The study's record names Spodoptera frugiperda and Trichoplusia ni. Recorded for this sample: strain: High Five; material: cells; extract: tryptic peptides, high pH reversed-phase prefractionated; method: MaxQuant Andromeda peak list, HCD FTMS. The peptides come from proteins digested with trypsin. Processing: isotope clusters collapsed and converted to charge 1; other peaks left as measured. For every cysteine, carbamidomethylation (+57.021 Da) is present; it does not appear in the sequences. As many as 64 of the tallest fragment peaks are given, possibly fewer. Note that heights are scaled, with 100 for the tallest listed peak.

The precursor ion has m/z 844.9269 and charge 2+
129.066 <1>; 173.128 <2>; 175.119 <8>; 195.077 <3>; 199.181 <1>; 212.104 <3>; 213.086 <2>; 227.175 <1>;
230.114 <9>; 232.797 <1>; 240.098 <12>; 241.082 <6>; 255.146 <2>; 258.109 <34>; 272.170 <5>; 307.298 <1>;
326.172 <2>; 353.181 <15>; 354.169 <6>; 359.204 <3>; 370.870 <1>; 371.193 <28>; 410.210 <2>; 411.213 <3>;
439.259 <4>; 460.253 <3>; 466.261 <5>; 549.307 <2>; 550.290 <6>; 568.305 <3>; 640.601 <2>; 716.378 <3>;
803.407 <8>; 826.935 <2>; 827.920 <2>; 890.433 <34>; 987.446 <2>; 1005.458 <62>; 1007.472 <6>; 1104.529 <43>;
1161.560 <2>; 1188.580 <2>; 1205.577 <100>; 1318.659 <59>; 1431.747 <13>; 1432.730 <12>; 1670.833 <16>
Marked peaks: {"175.119": "y_1 +R", "272.170": "y_2 +P", "359.204": "y_3 +S", "460.253": "y_4 +T", "803.407": "y_7 +SQQ", "890.433": "y_8 +S", "1005.458": "y_9 +D", "1104.529": "y_10 +V", "1205.577": "y_11 +T", "1318.659": "y_12 +I", "1431.747": "y_13 +I", "258.109": "b_2 +QE", "371.193": "b_3 +I", "255.146": "y_2-NH3", "987.446": "y_9-H2O", "240.098": "b_2-H2O", "241.082": "b_2-NH3", "353.181": "b_3-H2O", "354.169": "b_3-NH3", "466.261": "b_4-H2O", "230.114": "a_2", "199.181": "II-CO internal", "227.175": "II internal"}
Leading candidate: QEIITVDSSQQTSPR (99%)
Chemical formula: C69H117N21O28
Monoisotopic mass: 1687.8377 Da
Cleavages seen: 11 of 14
Protein match: Nesprin-1-like isoform X1 (LOC113497210, A0A7E5VVT2)
Position in protein: 13844-13858
Species: Trichoplusia ni